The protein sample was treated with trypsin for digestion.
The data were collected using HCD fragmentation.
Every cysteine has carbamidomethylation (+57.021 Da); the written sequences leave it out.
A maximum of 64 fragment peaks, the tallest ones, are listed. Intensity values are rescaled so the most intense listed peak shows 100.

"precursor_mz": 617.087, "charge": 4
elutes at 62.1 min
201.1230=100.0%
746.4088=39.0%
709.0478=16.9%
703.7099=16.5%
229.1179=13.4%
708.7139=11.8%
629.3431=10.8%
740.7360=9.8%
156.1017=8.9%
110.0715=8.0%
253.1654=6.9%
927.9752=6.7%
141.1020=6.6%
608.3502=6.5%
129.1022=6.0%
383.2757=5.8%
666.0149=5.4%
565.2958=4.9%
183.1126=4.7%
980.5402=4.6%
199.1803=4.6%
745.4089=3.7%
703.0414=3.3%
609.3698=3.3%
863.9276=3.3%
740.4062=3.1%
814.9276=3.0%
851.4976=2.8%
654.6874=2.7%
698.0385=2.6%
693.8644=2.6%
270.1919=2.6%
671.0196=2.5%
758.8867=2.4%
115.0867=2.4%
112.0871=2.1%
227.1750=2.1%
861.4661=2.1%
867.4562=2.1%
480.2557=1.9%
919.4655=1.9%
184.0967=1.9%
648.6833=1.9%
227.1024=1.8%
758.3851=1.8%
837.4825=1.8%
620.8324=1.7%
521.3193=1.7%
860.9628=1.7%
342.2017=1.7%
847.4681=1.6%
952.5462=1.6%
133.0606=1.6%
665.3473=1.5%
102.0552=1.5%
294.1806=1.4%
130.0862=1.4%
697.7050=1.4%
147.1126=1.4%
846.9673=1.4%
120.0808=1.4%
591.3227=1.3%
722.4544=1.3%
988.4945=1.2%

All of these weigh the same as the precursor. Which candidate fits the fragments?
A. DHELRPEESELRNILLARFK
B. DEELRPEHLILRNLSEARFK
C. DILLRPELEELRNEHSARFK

C, that is, DILLRPELEELRNEHSARFK.

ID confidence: firm, 99%
Explained peaks: a2 at 201.1230, y18 3+ at 746.4088, y17 3+ isotope at 709.0478, b2 at 229.1179, y17 3+ at 708.7139, y10 2+ at 629.3431, Imm-H at 110.0715, y15 2+ at 927.9752, y5 at 608.3502, y1-H2O at 129.1022, int(LLR) at 383.2757, int(IL-CO) at 199.1803, y6 at 745.4089, y13 2+ at 814.9276, y11 2+ at 693.8644, int(LR) at 270.1919, y16 3+ at 671.0196, y12 2+ isotope at 758.8867, Imm-R-NH3 at 112.0871, int(IL) at 227.1750, b14 2+ isotope at 861.4661, y15-NH3 2+ at 919.4655, int(PE) at 227.1024, y12 2+ at 758.3851, b7 at 837.4825, y10-NH3 2+ at 620.8324, y4 at 521.3193, b14 2+ at 860.9628, b3 at 342.2017, Imm-E at 102.0552, y2 at 294.1806, y1-NH3 at 130.0862, y1 at 147.1126, Imm-F at 120.0808, y5-NH3 at 591.3227, y8 at 988.4945